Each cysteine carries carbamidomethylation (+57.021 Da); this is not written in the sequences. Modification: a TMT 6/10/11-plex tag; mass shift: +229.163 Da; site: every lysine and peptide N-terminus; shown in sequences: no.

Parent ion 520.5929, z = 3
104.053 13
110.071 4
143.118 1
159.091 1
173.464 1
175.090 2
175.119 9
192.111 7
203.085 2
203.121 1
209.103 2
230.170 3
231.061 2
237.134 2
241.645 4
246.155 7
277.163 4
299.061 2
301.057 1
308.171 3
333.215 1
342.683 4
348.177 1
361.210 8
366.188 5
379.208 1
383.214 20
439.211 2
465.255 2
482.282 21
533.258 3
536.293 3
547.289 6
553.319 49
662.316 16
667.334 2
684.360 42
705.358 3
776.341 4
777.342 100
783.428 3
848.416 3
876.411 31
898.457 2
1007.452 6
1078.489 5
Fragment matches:
- y1+, 175.119
- y2+, 246.155
- y3+, 383.214
- y3++, 192.111
- y4+, 482.282
- y4++, 241.645
- y5+, 553.319
- y5++, 277.163
- y6+, 684.360
- y6++, 342.683
- y7+, 783.428
- y8+, 898.457
- b1+, 361.210
- b2+, 547.289
- b3+, 662.316
- b4+, 777.342
- b5+, 876.411
- b6+, 1007.452
- b7+, 1078.489
- y3-NH3+, 366.188
- y4-NH3+, 465.255
- y5-NH3+, 536.293
- y6-NH3+, 667.334
- a1+, 333.215
- a5+, 848.416
- int. MA-CO, 175.090
- int. MA, 203.085
- int. HA, 209.103
- int. DD, 231.061
- int. VH, 237.134
- int. AVH, 308.171
- int. AVHA, 379.208
- int. MAVH, 439.211
- imm(M), 104.053
- imm(H), 110.071
- imm(W), 159.091
- tag ion, 230.170
Top candidate: MWDDVMAVHAR
Match confidence: confident
Elemental formula: C65[13C]4H107N18[15N]O18S2
Calculated mass: 1558.7587 Da
Precursor error: -1.2 ppm
Explained intensity: 96%
Protein: Peroxisomal hydratase-dehydrogenase-epimerase (CTHT_0039010, G0S3V4)
Location: 408-418
Organism: Chaetomium thermophilum
Observed mass: 1558.757 Da

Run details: Sample from Thermochaetoides thermophila. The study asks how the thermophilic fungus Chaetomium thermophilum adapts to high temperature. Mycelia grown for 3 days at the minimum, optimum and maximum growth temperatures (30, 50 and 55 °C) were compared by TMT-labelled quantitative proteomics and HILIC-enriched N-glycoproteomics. Protease used: trypsin. Data were collected with HCD fragmentation on Q Exactive Plus.